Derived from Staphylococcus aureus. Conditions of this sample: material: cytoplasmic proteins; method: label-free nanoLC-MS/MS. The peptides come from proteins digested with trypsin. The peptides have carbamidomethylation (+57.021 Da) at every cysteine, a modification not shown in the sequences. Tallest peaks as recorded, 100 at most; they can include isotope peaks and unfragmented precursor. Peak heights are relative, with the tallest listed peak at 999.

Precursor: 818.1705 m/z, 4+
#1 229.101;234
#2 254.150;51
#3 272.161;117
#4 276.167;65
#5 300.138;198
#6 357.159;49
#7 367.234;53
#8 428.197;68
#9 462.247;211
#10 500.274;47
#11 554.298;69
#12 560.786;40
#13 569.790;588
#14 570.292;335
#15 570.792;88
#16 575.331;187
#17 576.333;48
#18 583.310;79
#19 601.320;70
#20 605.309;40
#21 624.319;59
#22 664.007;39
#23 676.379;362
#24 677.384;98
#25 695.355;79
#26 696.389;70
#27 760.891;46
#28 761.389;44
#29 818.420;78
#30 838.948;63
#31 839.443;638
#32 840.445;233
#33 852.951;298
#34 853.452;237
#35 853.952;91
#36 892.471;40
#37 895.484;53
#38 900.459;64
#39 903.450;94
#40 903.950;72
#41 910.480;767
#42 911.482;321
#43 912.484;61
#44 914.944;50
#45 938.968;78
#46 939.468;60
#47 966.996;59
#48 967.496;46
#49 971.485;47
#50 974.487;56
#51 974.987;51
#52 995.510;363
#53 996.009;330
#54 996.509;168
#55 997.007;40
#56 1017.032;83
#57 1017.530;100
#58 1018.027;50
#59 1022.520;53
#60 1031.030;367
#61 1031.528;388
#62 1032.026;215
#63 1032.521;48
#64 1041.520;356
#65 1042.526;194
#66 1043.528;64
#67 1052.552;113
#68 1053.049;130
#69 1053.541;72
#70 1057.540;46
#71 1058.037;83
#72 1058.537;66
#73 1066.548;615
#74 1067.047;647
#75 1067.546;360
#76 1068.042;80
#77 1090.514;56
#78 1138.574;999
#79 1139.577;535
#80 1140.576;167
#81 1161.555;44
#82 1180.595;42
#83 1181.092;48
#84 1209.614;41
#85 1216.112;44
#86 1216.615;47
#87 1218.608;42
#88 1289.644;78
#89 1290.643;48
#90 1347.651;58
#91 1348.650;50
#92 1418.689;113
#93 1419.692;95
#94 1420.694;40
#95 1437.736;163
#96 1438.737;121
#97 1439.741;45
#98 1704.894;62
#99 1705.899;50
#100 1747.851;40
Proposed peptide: ALSIDTIEKANSGHPGLPMGAAPMAYTLWTR
Certainty: firm, 99%
Theoretical neutral mass: 3268.6373 Da | Matched intensity: 85% | Protein: Transketolase (tkt, P66962) | Residues: 15-45 | Residues the ladder does not order: A1-S3, I4-D5, I7-H14, P15-L17, P18-M19, T30-R31
What each peak is: int PM at 229.101, b3-H2O at 254.150, b3 at 272.161, y2 at 276.167, int APM at 300.138, int PMGA at 357.159, b4-H2O at 367.234, int PMGAA at 428.197, y3 at 462.247, b5 at 500.274, y9-H2O++ at 560.786, y9++ at 569.790, y9++ iso1 at 570.292, y9++ iso2 at 570.792, y4 at 575.331, y4 iso1 at 576.333, b6-H2O at 583.310, b6 at 601.320, y10++ at 605.309, b20+++ at 664.007, y5 at 676.379, y5 iso1 at 677.384, b7-H2O at 696.389, y6 at 839.443, y6 iso1 at 840.445, b17++ at 852.951, b17++ iso1 at 853.452, b17++ iso2 at 853.952, y7-H2O at 892.471, y7 at 910.480, y7 iso1 at 911.482, y7 iso2 at 912.484, b19++ at 966.996, b19++ iso1 at 967.496, b20++ at 995.510, b20++ iso1 at 996.009, b20++ iso2 at 996.509, b20++ iso3 at 997.007, b21-NH3++ at 1022.520, b21++ at 1031.030, b21++ iso1 at 1031.528, b21++ iso2 at 1032.026, b21++ iso3 at 1032.521, y8 at 1041.520, y8 iso1 at 1042.526, y8 iso2 at 1043.528, b22-NH3++ at 1058.037, b22-NH3++ iso1 at 1058.537, b22++ at 1066.548, b22++ iso1 at 1067.047, b22++ iso2 at 1067.546, b22++ iso3 at 1068.042, y9 at 1138.574, y9 iso1 at 1139.577, y9 iso2 at 1140.576, b24++ at 1180.595, b24++ iso1 at 1181.092, y10 at 1209.614, b25++ at 1216.112, b25++ iso1 at 1216.615, b14 at 1437.736, b14 iso1 at 1438.737, b14 iso2 at 1439.741, b17 at 1704.894, b17 iso1 at 1705.899